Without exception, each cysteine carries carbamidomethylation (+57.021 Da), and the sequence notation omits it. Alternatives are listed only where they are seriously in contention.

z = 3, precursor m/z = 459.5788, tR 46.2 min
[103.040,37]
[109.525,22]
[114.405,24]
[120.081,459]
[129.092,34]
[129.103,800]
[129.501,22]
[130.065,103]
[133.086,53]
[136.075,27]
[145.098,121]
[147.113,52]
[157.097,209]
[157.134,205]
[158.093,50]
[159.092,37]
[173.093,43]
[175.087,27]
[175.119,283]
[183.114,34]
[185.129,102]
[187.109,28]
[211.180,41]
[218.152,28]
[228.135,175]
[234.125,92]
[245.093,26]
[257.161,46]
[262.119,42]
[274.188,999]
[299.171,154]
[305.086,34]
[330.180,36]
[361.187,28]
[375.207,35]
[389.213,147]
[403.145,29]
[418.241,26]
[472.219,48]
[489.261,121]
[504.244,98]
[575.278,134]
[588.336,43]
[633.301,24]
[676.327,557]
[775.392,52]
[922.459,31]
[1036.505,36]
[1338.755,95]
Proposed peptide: GVAINFVTADDVR, probability 99%
Mods: none
Elemental formula: C60H97N17O20
Precursor error: +3.6 ppm
Intensity explained: 82%
Bond coverage: 11 of 12
Taxon: Sordaria macrospora
Precursor neutral mass: 1375.715 Da
Assigned peaks:
[103.040,37] unassigned
[109.525,22] unassigned
[114.405,24] unassigned
[120.081,459] F immonium
[129.092,34] unassigned
[129.103,800] a2
[129.501,22] unassigned
[130.065,103] unassigned
[133.086,53] unassigned
[136.075,27] unassigned
[145.098,121] int(TA-CO)
[147.113,52] unassigned
[157.097,209] b2
[157.134,205] int(AI-CO)
[158.093,50] y1-NH3
[159.092,37] unassigned
[173.093,43] int(TA)
[175.087,27] unassigned
[175.119,283] y1
[183.114,34] unassigned
[185.129,102] int(AI)
[187.109,28] unassigned
[211.180,41] unassigned
[218.152,28] unassigned
[228.135,175] b3
[234.125,92] int(NF-CO)
[245.093,26] unassigned
[257.161,46] y2-NH3
[262.119,42] int(NF)
[274.188,999] y2
[299.171,154] int(AIN)
[305.086,34] unassigned
[330.180,36] unassigned
[361.187,28] int(NFV)
[375.207,35] unassigned
[389.213,147] y3
[403.145,29] int(TADD)
[418.241,26] unassigned
[472.219,48] unassigned
[489.261,121] unassigned
[504.244,98] y4
[575.278,134] y5
[588.336,43] unassigned
[633.301,24] unassigned
[676.327,557] y6
[775.392,52] y7
[922.459,31] y8
[1036.505,36] y9
[1338.755,95] unassigned

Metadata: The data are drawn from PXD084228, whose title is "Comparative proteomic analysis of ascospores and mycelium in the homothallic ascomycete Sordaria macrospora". Sample species: Sordaria macrospora. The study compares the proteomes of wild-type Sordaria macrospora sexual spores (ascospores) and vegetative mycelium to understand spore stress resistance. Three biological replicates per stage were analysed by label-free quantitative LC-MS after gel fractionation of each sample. Recorded for this sample: genotype: wild type; medium: SWG medium. Digestion protease: trypsin. Instrument: Q Exactive HF; fragmentation: HCD.